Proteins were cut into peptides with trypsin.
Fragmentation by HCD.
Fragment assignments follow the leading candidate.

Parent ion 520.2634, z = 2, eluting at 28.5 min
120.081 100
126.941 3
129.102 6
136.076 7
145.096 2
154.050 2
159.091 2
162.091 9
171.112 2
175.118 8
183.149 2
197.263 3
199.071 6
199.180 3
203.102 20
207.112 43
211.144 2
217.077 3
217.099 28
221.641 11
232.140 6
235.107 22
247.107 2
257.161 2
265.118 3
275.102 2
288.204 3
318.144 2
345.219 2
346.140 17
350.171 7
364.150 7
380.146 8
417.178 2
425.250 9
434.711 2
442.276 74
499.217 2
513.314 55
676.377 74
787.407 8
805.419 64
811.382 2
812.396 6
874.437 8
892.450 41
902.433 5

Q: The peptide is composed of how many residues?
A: Residue count: 9.

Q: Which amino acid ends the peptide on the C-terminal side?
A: The residue is arginine (R).

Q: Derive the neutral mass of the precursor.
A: The expression (m/z − 1.00728) × 2 evaluates to 1038.512 Da.

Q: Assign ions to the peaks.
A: y1 at 175.118, y2 at 232.140, y4 at 442.276, y4++ at 221.641, y5 at 513.314, y5++ at 257.161, y6 at 676.377, y7 at 805.419, y8 at 892.450, b2 at 235.107, b3 at 364.150, y4-NH3 at 425.250, y7-H2O at 787.407, y8-H2O at 874.437, b2-H2O at 217.099, b3-H2O at 346.140, a2 at 207.112, internal LG at 171.112, internal PL-CO at 183.149, internal PL at 211.144, internal SEY at 380.146, Imm-F at 120.081, Imm-Y at 136.076

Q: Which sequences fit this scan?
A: FSEYAPLGR (prob. 99%)

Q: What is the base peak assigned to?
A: m/z 120.081, ion Imm-F, the immonium ion of phenylalanine.

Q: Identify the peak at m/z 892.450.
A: The ion at m/z 892.450 is y8, corresponding to the last 8 residues (SEYAPLGR), charge 1+.